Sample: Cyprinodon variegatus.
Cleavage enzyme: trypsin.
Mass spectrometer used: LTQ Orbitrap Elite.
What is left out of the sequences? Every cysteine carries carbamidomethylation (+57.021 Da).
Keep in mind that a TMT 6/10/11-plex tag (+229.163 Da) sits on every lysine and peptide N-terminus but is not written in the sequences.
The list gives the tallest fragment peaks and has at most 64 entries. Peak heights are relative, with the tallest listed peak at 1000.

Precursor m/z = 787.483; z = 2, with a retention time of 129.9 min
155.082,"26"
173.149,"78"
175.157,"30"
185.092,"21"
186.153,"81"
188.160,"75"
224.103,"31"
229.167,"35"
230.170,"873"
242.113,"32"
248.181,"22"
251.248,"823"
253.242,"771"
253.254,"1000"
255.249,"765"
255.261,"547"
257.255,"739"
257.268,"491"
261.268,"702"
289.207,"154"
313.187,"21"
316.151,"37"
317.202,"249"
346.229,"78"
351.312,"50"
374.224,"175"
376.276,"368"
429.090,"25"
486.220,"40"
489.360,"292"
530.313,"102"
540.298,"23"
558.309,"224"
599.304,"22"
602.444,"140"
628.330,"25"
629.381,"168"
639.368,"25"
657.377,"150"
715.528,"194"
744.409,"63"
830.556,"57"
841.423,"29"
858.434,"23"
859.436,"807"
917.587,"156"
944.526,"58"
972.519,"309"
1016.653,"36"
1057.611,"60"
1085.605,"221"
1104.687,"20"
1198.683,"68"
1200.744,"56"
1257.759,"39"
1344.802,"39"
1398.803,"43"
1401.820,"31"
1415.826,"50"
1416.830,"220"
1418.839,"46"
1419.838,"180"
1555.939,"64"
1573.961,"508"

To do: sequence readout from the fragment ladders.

The precursor has m/z 787.483 and charge 2+, which gives a neutral mass of 1572.951 Da.

y fragments, read from the C-terminus, starting with one water and one proton (19.018):
y1 376.276: +357.258 = K(+229.16)
y2 489.360: +113.084 = L/I
y3 602.444: +113.084 = L/I
y4 715.528: +113.084 = L/I
y5 830.556: +115.028 = D
y6 917.587: +87.031 = S
y7 1016.653: +99.066 = V
y9 1200.744: +184.091 = a gap, perhaps P + S
y10 1257.759: +57.015 = G
What is left from the last y ion to MH+: 316.20 = S with the terminal +229.16

b ions in order from the N-terminus, measured from a proton (1.007):
b1 317.202: +316.195 = S with the terminal +229.16
b2 374.224: +57.022 = G
b4 558.309: +184.085 = a gap, perhaps P + S
b5 657.377: +99.068 = V
b6 744.409: +87.032 = S
b7 859.436: +115.027 = D
b8 972.519: +113.083 = L/I
b9 1085.605: +113.086 = L/I
b10 1198.683: +113.078 = L/I
Step from the last b ion to MH+ less water: 357.27 = K(+229.16)

Together the steps give SG<184.085>VSDLLLK, with each open stretch written as its mass. Leu and Ile weigh the same, so both are written L.

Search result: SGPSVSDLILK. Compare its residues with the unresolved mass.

PS accounts for the 184.085 gap (calc. 184.085).
Peptide mass: 1572.949 Da (calculated).

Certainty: 99%
Peak annotations: 224.10 [internal GPS-H2O] | 230.17 [whole tag] | 242.11 [internal GPS] | 289.21 [a1] | 316.15 [internal SDL] | 317.20 [b1] | 346.23 [a2] | 374.22 [b2] | 376.28 [y1] | 486.22 [internal PSVSD] | 489.36 [y2] | 530.31 [a4] | 540.30 [b4-H2O] | 558.31 [b4] | 599.30 [internal PSVSDL] | 602.44 [y3] | 629.38 [y10^2+] | 639.37 [b5-H2O] | 657.38 [b5] | 715.53 [y4] | 744.41 [b6] | 830.56 [y5] | 841.42 [b7-H2O] | 859.44 [b7] | 917.59 [y6] | 944.53 [a8] | 972.52 [b8] | 1016.65 [y7] | 1057.61 [a9] | 1085.61 [b9] | 1198.68 [b10] | 1200.74 [y9] | 1257.76 [y10] | 1573.96 [parent]